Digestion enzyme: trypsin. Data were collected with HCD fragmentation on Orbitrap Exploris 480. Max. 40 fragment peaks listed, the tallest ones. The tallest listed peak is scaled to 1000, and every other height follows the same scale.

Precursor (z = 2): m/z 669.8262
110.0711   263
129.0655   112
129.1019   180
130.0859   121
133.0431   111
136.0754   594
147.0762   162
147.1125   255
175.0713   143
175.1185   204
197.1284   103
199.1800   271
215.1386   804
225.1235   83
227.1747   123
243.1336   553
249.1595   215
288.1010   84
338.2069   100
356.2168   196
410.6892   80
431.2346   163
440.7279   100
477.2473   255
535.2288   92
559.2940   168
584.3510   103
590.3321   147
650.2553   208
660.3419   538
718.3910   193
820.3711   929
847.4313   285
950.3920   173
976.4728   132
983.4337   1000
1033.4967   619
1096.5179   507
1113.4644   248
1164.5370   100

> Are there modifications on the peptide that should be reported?
Yes, record carbamidomethylation on C5.

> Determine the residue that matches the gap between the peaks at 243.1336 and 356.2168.
With a residue mass of 113.0841, leucine or isoleucine (L/I) matches the gap of 113.0832.

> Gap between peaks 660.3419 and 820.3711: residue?
The spacing comes out at 160.0292. That corresponds to cysteine (C) with carbamidomethylation, residue mass 160.0306.

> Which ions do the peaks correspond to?
- 983.4337: y8
- 820.3711: y7
- 215.1386: a2
- 136.0754: imm Y
- 243.1336: b2
- 660.3419: y6
- 1096.5179: y9
- 199.1800: internal IL-CO
- 175.1185: y1
- 356.2168: b3
- 559.2940: y5
- 431.2346: y4
- 227.1747: internal IL
- 133.0431: imm C(cam)
- 1164.5370: b10
- 338.2069: b3-H2O
- 225.1235: b2-H2O
- 410.6892: y7^2

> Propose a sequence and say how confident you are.
EILYC[+57.0215]TQGQAR
Confidence: 99%

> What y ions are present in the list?
y1, y4, y5, y6, y7, y8 and y9.